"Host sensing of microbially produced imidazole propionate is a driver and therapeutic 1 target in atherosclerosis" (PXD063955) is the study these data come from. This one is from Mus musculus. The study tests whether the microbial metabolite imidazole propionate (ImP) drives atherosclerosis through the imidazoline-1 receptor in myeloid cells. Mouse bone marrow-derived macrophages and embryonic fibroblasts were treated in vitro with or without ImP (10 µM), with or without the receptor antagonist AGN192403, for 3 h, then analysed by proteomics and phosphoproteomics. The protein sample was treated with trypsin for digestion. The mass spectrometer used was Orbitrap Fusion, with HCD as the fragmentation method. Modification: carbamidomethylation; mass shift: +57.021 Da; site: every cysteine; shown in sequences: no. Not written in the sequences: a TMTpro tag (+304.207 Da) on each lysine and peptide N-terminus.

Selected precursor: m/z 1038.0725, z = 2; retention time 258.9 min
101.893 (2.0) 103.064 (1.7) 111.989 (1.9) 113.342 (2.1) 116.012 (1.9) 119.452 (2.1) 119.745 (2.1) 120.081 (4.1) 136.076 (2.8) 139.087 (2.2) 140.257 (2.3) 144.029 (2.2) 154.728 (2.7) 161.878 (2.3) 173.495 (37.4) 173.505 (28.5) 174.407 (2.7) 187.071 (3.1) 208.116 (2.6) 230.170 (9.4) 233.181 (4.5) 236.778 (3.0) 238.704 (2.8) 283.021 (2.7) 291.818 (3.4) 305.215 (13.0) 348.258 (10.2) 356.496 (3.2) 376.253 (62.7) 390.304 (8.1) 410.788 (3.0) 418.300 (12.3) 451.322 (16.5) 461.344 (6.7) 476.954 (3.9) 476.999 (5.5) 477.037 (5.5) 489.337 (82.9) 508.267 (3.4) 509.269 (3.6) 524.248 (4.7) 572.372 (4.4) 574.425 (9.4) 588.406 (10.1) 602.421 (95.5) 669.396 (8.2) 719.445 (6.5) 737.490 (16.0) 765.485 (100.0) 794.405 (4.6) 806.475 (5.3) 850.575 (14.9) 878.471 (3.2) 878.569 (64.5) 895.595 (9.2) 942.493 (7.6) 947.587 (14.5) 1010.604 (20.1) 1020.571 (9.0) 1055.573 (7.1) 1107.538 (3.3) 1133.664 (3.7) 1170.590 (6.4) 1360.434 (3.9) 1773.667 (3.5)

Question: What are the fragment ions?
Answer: 305.215 (cleaved tag) | 390.304 (a1) | 418.300 (b1) | 451.322 (y1) | 461.344 (a2) | 489.337 (b2) | 588.406 (b3) | 669.396 (y3) | 719.445 (b4) | 806.475 (b5) | 942.493 (y6) | 1020.571 (b7) | 1055.573 (y7) | 1133.664 (b8) | 1170.590 (y8)

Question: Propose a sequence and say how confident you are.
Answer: LAVMSVDLGSESMK
Certainty: secure